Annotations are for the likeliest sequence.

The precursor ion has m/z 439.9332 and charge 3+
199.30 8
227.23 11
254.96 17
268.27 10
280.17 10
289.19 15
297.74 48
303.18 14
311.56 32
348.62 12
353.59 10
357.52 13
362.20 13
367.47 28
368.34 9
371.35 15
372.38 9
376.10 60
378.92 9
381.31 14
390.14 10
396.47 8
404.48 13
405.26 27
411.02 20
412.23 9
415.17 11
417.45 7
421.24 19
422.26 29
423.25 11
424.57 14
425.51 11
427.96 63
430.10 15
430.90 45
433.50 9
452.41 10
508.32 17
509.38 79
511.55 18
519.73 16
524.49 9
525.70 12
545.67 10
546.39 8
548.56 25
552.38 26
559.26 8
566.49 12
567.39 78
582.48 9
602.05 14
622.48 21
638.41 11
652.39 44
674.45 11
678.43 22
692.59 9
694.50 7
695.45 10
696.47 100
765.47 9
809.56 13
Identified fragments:
y2: 268.27
y4: 452.41
y5: 567.39
y6: 696.47
y7: 809.56
y7++: 405.26
b2: 280.17
b4: 509.38
b5: 622.48
b5++: 311.56
b6++: 376.10
b10++: 582.48
y3 or b3: 381.31
Candidate sequences:
#1 LR(+10)TQIEDALIK(+8), 0.99
Elemental formula: C45[13C]12H102N10[15N]6O18
Explained intensity: 36%
Backbone bonds with an ion: 7 of 10
Source protein: Uncharacterized hydrolase SAV1398 (SAV1398, Q99U87)
Position in protein: 298-308
Precursor neutral mass: 1316.778 Da

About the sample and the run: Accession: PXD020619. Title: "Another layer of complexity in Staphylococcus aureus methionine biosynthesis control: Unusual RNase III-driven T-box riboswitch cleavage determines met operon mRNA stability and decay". Species: Staphylococcus aureus subsp. aureus str. Newman. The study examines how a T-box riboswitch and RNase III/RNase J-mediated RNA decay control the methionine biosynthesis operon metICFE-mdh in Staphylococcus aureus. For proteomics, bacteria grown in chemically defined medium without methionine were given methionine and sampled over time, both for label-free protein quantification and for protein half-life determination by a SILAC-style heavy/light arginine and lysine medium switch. Peptides were generated by digestion with trypsin. Frag. method: CID. Fragments were measured at unit resolution, so match them within 0.5 m/z.